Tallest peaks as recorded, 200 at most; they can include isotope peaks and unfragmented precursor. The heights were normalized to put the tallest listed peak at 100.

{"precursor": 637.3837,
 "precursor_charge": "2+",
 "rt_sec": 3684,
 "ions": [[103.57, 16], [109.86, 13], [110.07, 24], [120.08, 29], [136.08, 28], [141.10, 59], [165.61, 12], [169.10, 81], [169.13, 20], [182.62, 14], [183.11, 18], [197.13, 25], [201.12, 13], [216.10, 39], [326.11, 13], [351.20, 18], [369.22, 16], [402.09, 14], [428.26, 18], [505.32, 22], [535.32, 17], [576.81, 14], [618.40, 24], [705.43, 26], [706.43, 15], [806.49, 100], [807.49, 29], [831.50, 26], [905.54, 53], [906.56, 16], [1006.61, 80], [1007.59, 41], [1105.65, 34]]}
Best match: APVTVTSLPAGVR(+6) (high, 99%)
Mods: a heavy SILAC label on R13 | Chemical formula: C50[13C]6H98N16O17 | Calculated mass: 1272.7497 Da | Precursor mass error: +2.5 ppm | Bonds covered: 7 of 12 | From protein: Host cell factor 1 (HCFC1, P51610) | Position in protein: 512-524 | Residues whose order the peaks leave open: A1-P2, P9-R13
Marked peaks: y5 at 505.32, y6 +L at 618.40, y7 +S at 705.43, y8 +T at 806.49, y9 +V at 905.54, y10 +T at 1006.61, y11 +V at 1105.65, b2 +AP at 169.10, b4 +VT at 369.22, b4-H2O at 351.20, a2 at 141.10, internal-PV-CO at 169.13, internal-VT-H2O at 183.11, internal-PV at 197.13, internal-VT at 201.12, y7 M+1 at 706.43, y8 M+1 at 807.49

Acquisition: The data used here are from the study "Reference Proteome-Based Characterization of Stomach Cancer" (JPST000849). The material is from Homo sapiens. The sample: strain: SNU-1; material: cells; health: stomach cancer; fraction: fraction 7. For digestion, trypsin was used. Tandem mass spectra were obtained on Q Exactive by means of HCD fragmentation.